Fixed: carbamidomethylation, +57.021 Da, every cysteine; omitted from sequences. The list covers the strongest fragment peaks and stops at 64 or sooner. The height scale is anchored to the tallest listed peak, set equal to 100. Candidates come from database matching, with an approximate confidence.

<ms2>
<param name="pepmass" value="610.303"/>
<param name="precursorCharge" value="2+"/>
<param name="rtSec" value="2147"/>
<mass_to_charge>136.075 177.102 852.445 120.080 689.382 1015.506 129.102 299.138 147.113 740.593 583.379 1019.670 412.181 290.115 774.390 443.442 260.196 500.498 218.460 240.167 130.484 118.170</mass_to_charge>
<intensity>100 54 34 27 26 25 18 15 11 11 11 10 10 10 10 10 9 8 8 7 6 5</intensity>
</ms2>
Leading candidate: GFYYNESVLK
Chance of being right: 0.99
Other contenders: none
Monoisotopic mass: 1218.5921 Da; Cleavages seen: 5 of 9; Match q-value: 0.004; From protein: Two component transcriptional regulator, LuxR family (Fjoh_0036, A5FNZ8); Location: 127-136; Organism: Flavobacterium johnsoniae
Peak annotations:
mz,ion
120.080,imm(F)
129.102,y1-H2O
136.075,imm(Y)
147.113,y1
177.102,a2
260.196,y2
689.382,y6
852.445,y7
1015.506,y8

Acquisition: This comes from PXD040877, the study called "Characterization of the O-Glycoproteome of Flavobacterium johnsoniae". The sample is from Flavobacterium johnsoniae UW101. Proteolysis was carried out with trypsin. The data come from Orbitrap Fusion Lumos.